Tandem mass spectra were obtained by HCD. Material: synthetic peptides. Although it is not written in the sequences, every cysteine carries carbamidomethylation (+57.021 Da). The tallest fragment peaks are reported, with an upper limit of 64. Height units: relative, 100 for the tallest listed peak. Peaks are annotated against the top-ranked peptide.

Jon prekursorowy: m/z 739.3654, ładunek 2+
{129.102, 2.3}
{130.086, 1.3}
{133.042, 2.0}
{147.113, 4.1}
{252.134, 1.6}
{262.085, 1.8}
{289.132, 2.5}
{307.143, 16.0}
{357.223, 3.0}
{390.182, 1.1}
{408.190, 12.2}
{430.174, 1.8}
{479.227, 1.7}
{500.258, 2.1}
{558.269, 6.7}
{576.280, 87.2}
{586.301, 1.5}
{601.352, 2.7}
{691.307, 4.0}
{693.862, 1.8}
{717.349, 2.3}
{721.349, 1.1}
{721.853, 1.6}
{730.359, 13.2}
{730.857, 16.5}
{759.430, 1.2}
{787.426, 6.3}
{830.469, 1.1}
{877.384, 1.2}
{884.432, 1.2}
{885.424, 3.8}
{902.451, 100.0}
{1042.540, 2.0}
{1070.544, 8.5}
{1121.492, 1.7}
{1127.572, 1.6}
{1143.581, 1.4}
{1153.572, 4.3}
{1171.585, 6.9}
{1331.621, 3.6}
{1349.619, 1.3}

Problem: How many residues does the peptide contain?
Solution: The peptide is 12 residues long.

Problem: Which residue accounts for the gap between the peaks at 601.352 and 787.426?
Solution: Delta = 186.074; match: tryptophan (W) (residue mass 186.079).

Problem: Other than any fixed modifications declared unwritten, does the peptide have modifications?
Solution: Nope.

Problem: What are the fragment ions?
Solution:
y_1: 147.113
y_2: 307.143
y_3: 408.190
y_4: 479.227
y_5: 576.280
y_6: 691.307
y_7: 877.384
b_3: 357.223
b_5: 601.352
b_6: 787.426
b_7: 902.451
b_8++: 500.258
b_9: 1070.544
b_10: 1171.585
b_10++: 586.301
b_11: 1331.621
y_1-H2O: 129.102
y_1-NH3: 130.086
y_2-H2O: 289.132
y_3-H2O: 390.182
y_5-H2O: 558.269
b_7-H2O: 884.432
b_7-NH3: 885.424
b_10-H2O: 1153.572
a_6: 759.430
a_9: 1042.540
parent-H2O++: 730.359
parent-NH3++: 730.857
TC internal: 262.085
PATC internal: 430.174
imm. C(cam): 133.042

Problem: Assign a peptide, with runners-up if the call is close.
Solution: RLSPFWDPATCK
Certainty: 99%